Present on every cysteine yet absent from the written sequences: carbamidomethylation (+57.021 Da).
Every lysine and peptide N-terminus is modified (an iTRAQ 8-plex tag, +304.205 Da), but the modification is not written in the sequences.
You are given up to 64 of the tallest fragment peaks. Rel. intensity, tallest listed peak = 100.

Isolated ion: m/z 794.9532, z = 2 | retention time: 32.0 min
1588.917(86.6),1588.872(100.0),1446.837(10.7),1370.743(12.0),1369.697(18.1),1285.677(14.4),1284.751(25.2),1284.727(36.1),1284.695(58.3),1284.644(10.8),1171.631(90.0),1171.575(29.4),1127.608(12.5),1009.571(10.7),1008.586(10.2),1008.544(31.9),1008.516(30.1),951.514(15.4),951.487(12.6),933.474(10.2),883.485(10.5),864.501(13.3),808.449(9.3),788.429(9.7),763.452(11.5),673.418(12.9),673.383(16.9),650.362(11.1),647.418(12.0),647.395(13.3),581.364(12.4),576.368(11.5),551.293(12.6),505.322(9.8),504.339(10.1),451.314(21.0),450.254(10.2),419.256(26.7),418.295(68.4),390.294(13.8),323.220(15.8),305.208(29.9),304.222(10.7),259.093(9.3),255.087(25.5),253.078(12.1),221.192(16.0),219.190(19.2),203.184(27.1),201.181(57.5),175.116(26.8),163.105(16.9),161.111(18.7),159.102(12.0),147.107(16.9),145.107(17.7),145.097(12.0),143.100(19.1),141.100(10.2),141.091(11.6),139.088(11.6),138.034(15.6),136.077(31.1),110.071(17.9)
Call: LYGSTLVTGFAR, 99%
Modifications: only the fixed ones
Calculated monoisotopic mass: 1587.8927 Da
Precursor error: -0.6 ppm
Explained intensity: 25%
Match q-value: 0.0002
Observed mass: 1587.892 Da
Annotated peaks: 175.116 (y1); 450.254 (y4); 551.293 (y5); 650.362 (y6); 763.452 (y7); 864.501 (y8); 951.514 (y9); 1008.544 (y10); 1171.631 (y11); 418.295 (b1); 581.364 (b2); 808.449 (b5-H2O); 136.077 (immonium Y)

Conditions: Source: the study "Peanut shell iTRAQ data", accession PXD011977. Species of origin: Arachis hypogaea. Sample conditions: run type: fraction series; material: shell; extract: high-pH reversed-phase peptide fraction; itraq channels: mixed treatment conditions. enzyme=trypsin. Spectra were acquired on TripleTOF 5600.